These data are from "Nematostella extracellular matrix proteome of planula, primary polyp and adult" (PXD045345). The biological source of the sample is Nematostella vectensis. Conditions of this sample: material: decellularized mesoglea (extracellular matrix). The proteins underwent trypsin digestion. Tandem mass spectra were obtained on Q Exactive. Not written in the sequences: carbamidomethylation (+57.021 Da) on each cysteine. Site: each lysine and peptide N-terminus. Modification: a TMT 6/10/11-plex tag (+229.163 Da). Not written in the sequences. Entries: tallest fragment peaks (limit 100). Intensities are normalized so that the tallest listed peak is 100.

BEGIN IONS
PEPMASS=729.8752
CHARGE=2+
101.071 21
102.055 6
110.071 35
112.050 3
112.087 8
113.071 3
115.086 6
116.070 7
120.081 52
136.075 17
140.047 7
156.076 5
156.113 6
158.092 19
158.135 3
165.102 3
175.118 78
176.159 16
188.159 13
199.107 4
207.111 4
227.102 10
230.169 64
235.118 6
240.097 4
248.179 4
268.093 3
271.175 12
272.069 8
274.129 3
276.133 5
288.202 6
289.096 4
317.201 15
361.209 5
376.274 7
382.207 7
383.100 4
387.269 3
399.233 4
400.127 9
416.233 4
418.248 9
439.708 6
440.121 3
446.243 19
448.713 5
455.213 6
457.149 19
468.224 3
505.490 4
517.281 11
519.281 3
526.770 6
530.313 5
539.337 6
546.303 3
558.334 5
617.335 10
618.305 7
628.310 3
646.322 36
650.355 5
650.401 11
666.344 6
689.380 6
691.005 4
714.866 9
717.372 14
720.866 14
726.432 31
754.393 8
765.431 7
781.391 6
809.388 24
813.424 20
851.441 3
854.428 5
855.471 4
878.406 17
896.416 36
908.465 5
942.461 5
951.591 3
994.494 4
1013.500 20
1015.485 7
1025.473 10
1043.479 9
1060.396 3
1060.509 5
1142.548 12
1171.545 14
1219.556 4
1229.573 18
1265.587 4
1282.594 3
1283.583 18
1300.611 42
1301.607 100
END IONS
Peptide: SEAEYSFQLR
Confidence: 0.99
Mods: only the fixed ones
Precursor mass error: +0.3 ppm
Bonds covered: 9 of 9
Protein's organism: Nematostella vectensis
Residues the ladder does not order: none
Explained peaks: 101.07 [immonium Q], 102.06 [immonium E], 112.09 [immonium R-NH3], 120.08 [immonium F], 136.08 [immonium Y], 158.09 [y1-NH3], 175.12 [y1], 230.17 [intact tag], 271.18 [y2-NH3], 288.20 [y2], 317.20 [b1], 399.23 [y3-NH3], 418.25 [a2], 446.24 [b2], 517.28 [b3], 546.30 [y4-NH3], 628.31 [b4-H2O], 646.32 [b4], 650.36 [y5], 720.87 [prec-H2O^2+], 781.39 [a5], 809.39 [b5], 813.42 [y6], 878.41 [b6-H2O], 896.42 [b6], 942.46 [y7], 1013.50 [y8], 1015.49 [a7], 1025.47 [b7-H2O], 1043.48 [b7], 1142.55 [y9], 1171.55 [b8]